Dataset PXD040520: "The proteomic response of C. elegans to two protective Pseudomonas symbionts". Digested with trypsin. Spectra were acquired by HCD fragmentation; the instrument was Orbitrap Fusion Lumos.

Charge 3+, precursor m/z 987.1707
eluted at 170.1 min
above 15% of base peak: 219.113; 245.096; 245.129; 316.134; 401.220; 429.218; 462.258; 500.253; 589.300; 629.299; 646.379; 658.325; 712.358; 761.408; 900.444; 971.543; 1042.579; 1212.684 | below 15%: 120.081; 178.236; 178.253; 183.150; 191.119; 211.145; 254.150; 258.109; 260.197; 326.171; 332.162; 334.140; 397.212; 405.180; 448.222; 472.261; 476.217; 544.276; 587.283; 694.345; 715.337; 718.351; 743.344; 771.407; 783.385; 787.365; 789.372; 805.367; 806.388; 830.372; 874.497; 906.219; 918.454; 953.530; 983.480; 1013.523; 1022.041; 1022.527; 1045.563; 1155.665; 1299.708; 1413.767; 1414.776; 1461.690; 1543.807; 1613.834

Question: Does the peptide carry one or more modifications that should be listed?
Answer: Reportable modification: yes; oxidation on M11.

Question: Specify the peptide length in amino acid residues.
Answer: The peptide is 29 residues long.

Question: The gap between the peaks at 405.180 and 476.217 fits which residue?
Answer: The separation is 71.037, consistent with alanine (A) at residue mass 71.037.

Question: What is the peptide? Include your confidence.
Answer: {"AFADALESIPM(ox)ALAENSGLAPIDALSDLK": "confident"}

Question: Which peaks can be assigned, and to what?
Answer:
y9+ 971.543
y10+ 1042.579
y12+ 1212.684
int(PM(ox)A) 316.134
y6+ 646.379
int(PM(ox)) 245.096
y7+ 761.408
int(IPM(ox)A) 429.218
int(PM(ox)ALA) 500.253
y4+ 462.258
int(PM(ox)ALAE) 629.299
b2+ 219.113
b6+ 589.300
b9-H2O+ 900.444
b8-H2O+ 787.365
y13+ 1299.708
int(APID) 397.212
b4+ 405.180
a2+ 191.119
y16+ 1613.834
int(PID) 326.171
b9+ 918.454
y14+ isotope 1414.776
y14+ 1413.767
y11+ 1155.665
int(M(ox)AL) 332.162
b8+ 805.367
int(ADA) 258.109
y2+ 260.197
int(IP) 211.145
int(IP-CO) 183.150
y8+ 874.497
b5+ 476.217
b7+ 718.351
immonium F 120.081
int(FAD) 334.140
y9-H2O+ 953.530
a5+ 448.222

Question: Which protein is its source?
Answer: T-complex protein 1 subunit epsilon (cct-5, P47209), residues 449 to 477.

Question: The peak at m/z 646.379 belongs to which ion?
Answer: The ion at m/z 646.379 is y6+, corresponding to the last 6 residues (ALSDLK), charge 1+.

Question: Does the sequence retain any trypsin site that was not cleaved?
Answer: There are none.

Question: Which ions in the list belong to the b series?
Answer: b2, b4, b5, b6, b7, b8 and b9.